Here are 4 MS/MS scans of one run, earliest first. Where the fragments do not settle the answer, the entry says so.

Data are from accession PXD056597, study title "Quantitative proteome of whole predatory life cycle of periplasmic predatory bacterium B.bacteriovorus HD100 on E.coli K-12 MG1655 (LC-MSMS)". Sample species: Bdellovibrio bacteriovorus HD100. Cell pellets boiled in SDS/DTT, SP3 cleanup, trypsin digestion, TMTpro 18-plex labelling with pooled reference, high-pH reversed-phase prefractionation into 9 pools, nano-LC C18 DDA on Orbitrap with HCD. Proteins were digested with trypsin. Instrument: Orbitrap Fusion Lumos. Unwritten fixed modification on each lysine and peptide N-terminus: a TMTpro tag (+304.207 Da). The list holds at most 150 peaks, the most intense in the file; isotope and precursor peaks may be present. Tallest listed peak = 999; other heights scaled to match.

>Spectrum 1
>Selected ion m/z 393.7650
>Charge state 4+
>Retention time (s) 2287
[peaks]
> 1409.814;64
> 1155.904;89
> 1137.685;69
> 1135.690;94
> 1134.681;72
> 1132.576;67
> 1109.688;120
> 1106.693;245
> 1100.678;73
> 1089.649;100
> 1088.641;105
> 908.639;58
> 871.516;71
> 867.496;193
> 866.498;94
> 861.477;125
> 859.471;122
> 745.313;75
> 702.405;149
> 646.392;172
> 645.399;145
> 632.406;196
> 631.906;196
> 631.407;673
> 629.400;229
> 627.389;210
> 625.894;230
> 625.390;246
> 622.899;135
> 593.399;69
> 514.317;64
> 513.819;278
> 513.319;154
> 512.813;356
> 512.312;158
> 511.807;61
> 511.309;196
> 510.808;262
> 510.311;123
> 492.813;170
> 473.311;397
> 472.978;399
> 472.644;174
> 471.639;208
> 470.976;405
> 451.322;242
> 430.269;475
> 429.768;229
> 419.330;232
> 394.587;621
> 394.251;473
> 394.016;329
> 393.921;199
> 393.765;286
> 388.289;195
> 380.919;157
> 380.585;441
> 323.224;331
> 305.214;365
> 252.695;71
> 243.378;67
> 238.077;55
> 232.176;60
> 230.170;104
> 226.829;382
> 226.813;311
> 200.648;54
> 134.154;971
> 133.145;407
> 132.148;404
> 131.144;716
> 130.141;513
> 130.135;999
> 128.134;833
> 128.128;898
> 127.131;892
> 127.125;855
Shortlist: no reliable match

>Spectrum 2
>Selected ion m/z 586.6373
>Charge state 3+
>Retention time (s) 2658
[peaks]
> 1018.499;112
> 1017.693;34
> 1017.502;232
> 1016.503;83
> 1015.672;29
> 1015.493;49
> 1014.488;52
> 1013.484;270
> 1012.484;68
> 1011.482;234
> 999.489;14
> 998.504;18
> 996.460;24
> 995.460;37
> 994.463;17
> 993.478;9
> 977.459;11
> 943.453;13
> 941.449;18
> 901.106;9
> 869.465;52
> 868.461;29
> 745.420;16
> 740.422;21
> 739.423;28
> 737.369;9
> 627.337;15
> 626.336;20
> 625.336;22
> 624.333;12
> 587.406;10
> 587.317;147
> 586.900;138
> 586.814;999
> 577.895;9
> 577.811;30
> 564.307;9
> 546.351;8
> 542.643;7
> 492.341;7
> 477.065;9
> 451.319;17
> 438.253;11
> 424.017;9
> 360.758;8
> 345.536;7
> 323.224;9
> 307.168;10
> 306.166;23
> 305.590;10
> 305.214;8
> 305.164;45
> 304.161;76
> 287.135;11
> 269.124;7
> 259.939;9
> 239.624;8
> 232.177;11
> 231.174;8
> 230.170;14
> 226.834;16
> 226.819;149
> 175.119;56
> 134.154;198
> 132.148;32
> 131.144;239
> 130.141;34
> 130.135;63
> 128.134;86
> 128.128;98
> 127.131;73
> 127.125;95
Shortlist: not identified

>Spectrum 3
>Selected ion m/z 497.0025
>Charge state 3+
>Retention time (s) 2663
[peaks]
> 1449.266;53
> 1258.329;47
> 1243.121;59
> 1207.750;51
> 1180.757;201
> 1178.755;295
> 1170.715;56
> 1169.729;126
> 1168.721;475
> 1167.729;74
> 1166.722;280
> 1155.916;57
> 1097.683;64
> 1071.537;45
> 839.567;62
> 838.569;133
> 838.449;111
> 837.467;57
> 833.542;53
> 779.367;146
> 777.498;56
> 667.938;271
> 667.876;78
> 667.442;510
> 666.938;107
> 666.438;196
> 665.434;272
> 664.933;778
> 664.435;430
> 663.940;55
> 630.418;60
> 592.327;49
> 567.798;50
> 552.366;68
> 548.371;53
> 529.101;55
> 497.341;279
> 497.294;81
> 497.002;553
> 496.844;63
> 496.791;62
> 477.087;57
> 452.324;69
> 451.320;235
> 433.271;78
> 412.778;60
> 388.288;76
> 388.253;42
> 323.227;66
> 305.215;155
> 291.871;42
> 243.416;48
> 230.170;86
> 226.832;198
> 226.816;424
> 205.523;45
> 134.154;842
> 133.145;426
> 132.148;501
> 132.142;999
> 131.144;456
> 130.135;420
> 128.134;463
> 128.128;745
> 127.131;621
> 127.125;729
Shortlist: no reliable match

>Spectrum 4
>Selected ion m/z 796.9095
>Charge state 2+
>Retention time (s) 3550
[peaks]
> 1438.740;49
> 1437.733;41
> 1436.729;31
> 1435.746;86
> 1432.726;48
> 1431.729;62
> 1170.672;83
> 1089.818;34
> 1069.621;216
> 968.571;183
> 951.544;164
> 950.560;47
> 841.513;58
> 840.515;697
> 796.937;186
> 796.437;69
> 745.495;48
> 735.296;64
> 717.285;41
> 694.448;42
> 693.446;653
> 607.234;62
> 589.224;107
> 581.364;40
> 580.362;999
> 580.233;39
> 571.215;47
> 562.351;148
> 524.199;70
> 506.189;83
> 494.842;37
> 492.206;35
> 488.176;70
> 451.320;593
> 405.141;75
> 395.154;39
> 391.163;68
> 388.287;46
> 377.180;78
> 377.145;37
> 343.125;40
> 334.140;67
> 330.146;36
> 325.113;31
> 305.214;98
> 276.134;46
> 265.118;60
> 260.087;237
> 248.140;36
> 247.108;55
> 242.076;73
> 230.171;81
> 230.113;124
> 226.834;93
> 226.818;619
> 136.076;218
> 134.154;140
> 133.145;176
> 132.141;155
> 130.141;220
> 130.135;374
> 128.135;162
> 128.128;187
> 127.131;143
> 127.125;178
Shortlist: no confident match